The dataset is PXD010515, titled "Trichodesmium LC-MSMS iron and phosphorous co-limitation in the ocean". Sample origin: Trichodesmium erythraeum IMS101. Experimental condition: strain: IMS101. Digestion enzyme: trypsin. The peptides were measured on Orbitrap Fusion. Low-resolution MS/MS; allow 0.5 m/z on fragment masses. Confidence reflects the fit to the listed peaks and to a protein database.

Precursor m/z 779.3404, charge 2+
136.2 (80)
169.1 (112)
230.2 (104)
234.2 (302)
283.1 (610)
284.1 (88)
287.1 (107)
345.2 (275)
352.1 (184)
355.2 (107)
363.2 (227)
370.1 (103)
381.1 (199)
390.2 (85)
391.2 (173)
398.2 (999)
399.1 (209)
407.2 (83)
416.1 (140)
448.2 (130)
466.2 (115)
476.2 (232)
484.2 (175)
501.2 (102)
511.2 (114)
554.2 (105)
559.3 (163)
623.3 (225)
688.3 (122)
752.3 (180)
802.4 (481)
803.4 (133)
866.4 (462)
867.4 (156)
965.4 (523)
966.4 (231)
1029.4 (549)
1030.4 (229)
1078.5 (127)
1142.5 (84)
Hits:
- EGNDLYNEM(ox)IESK (99%)
PTMs: oxidation on M9 | Formula: C64H100N16O27S | Monoisotopic mass: 1556.6665 Da | Precursor error: -0.1 ppm | Matched intensity: 58% | Bonds covered: 8 of 12 | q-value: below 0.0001 | Organism: Trichodesmium erythraeum | Neutral mass: 1556.666 Da
Fragment ions:
136.2	imm Y
169.1	b(2)-H2O+
234.2	y(2)+
283.1	b(3)-H2O+
345.2	y(3)-H2O+
363.2	y(3)+
398.2	b(4)-H2O+
416.1	b(4)+
476.2	y(4)+
501.2	a(5)+
511.2	b(5)-H2O+
623.3	y(5)+
752.3	y(6)+
866.4	y(7)+
867.4	y(7)+ isotope
1029.4	y(8)+
1030.4	y(8)+ isotope
1142.5	y(9)+